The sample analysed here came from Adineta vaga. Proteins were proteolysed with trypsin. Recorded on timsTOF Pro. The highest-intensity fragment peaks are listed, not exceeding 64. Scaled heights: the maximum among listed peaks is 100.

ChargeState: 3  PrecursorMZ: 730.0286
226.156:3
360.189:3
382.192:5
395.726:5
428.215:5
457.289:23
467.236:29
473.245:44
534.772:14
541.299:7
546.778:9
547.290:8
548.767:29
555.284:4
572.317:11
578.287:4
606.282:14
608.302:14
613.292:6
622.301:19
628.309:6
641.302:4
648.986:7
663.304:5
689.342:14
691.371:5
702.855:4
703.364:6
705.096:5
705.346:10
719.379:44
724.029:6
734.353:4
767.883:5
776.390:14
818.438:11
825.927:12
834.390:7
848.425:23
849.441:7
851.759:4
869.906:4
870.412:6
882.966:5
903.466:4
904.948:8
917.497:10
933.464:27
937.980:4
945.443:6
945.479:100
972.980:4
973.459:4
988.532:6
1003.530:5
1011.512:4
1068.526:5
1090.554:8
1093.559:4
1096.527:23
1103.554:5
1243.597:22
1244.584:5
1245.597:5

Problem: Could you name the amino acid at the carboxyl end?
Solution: Arginine (R)

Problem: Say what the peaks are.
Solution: 457.289 -> y4, 572.317 -> y5 +D, 848.425 -> y7 +EF, 945.479 -> y8 +P, 473.245 -> y8^2, 546.778 -> y9^2 +F, 628.309 -> y10^2 +Y, 382.192 -> b3 +IMH, 606.282 -> b5 +SH, 360.189 -> b6^2 +L, 818.438 -> b7 +V, 933.464 -> b8 +D, 467.236 -> b8^2, 1096.527 -> b9 +Y, 548.767 -> b9^2, 1243.597 -> b10 +F, 622.301 -> b10^2, 613.292 -> b10-H2O^2, 578.287 -> a5, 1068.526 -> a9, 724.029 -> precursor-H2O^3, 226.156 -> internal PK

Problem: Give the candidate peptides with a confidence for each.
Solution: IMHSHLVDYFPEFDGPKR
Confidence: 99%

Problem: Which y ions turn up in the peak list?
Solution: y4, y5, y7, y8, y9 and y10.